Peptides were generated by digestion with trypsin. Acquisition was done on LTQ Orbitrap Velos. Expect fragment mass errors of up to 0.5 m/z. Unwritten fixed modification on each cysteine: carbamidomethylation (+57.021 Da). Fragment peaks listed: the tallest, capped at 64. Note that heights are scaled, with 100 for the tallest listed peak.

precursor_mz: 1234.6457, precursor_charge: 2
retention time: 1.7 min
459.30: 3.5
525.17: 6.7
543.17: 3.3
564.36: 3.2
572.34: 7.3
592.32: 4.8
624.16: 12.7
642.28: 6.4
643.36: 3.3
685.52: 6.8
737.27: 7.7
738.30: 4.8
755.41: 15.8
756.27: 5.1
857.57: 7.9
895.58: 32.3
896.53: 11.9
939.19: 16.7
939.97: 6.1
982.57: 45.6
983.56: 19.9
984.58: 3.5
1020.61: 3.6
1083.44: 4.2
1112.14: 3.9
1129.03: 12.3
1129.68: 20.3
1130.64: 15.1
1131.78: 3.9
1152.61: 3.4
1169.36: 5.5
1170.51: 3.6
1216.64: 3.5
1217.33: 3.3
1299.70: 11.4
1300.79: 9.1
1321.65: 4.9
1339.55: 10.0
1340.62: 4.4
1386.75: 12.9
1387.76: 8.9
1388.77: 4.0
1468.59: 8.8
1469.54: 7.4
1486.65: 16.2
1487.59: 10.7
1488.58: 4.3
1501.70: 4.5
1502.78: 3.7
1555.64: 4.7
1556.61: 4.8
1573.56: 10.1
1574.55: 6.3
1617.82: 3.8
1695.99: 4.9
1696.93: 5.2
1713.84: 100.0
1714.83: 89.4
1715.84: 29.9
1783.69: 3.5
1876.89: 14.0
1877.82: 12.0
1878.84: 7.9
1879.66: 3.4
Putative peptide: VISEYYPDDSGLFSPLLLNVVK
Confidence: very high
Precursor mass error: -4.8 ppm | Intensity explained: 83% | Precursor neutral mass: 2467.277 Da
What each peak is: 1713.84 y16 | 1714.83 y16+i | 982.57 y9 | 895.58 y8 | 1129.68 y10 | 983.56 y9+i | 939.19 y17^2 | 1486.65 b13 | 755.41 b6 | 1130.64 y10+i | 1876.89 y17 | 1386.75 y13 | 1129.03 y20^2 | 1877.82 y17+i | 896.53 y8+i | 1299.70 y12 | 1487.59 b13+i | 1573.56 b14 | 1339.55 b12 | 1300.79 y12+i | 1387.76 y13+i | 1468.59 b13-H2O | 857.57 y16^2 | 737.27 b6-H2O | 1469.54 b13-H2O+i | 572.34 y5 | 685.52 y6 | 1574.55 b14+i | 1169.36 b10 | 756.27 b6+i | 1321.65 b12-H2O | 1695.99 y16-H2O | 592.32 b5 | 1556.61 b14-H2O+i | 1555.64 b14-H2O | 1501.70 y14 | 1340.62 b12+i | 1502.78 y14+i | 1020.61 y18^2 | 1170.51 b10+i | 459.30 y4 | 1783.69 b16 | 564.36 a5